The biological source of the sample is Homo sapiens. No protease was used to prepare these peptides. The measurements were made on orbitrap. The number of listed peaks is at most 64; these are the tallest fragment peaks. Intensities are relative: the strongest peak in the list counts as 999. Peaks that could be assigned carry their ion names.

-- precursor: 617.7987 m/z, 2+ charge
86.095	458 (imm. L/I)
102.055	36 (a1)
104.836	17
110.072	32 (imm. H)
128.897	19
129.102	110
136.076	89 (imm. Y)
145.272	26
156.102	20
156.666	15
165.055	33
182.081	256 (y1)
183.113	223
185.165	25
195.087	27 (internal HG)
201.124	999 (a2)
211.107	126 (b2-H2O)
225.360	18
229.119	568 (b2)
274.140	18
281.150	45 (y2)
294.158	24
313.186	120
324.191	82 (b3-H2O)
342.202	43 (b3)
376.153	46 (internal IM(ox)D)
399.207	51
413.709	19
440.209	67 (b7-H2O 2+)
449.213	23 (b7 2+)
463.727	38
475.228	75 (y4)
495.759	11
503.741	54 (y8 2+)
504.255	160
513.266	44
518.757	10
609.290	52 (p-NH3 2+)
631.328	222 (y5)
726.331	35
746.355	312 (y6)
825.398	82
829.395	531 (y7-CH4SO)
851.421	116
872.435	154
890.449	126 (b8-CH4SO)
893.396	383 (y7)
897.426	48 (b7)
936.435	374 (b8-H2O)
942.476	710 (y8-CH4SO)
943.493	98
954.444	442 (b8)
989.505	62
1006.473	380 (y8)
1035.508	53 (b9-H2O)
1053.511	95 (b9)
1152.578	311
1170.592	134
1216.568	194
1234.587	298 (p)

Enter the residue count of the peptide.
The peptide has 10 residues.

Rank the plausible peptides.
EVIM(ox)DRHGVY
Confidence in the match: 99%

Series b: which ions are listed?
b2, b3, b7, b8 and b9.

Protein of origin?
E3 ubiquitin-protein ligase TRIM63 (TRIM63, Q969Q1), residues 81 to 90.

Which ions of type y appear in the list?
y1, y2, y4, y5, y6, y7 and y8.

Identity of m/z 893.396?
That peak, m/z 893.396, is y7: the last 7 residues (MDRHGVY), charge 1+.